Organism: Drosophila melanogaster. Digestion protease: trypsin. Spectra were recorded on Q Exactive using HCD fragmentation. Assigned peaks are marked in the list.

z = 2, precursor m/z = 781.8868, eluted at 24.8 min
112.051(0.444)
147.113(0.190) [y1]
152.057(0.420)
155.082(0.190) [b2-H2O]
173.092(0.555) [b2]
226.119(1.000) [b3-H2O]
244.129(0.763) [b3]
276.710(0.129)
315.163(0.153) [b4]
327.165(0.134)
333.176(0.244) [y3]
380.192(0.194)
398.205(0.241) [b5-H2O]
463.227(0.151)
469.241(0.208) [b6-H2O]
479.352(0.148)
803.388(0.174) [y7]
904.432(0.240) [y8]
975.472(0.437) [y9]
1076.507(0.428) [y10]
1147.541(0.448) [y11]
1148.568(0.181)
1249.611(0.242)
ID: ATAATATATNEQVGEK
Chance of being right: 99%
PTMs: none; Elemental formula: C63H107N19O27; Calculated mass: 1561.7584 Da; Mass error: +0.4 ppm; Protein: Trailer hitch, isoform H (tral, M9PF20); Position in protein: 444-459; Protein's organism: Drosophila melanogaster; Precursor neutral mass: 1561.759 Da; Specificity: one end was not made by the enzyme; Residues the ladder does not order: A1-T2, N10-V13, G14-E15